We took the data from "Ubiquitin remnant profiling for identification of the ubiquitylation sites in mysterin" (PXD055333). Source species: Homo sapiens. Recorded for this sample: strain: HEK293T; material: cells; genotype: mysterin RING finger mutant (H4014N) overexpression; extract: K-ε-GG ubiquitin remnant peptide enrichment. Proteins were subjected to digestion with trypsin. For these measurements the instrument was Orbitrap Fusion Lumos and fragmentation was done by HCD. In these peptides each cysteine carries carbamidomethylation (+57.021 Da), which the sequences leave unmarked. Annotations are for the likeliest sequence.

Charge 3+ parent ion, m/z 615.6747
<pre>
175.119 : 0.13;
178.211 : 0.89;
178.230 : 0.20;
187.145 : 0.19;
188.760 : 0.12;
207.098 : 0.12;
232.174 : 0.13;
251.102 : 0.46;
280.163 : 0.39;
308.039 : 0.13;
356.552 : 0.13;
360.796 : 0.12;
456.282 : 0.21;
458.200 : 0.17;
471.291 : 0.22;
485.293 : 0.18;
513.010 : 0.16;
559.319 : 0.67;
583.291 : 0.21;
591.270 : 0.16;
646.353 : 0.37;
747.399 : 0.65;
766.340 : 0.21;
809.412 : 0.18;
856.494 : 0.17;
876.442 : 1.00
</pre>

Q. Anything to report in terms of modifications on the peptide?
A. Yes, the peptide has a diglycine remnant of ubiquitin on K6.

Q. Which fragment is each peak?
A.
y1: 175.119
y5²⁺: 280.163
b4: 456.282
b8²⁺: 485.293
y5: 559.319
y6: 646.353
y7: 747.399
b7: 856.494
y8: 876.442

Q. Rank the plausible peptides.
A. KVLDGK[GG]TIETSPSLSR (confidence 95%) / K[GG]VLDGKTIETSPSLSR (confidence 5%)

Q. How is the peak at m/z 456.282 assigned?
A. What appears at m/z 456.282 is b4, namely the first 4 residues (KVLD), charge 1+.

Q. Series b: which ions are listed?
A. b4, b7 and b8.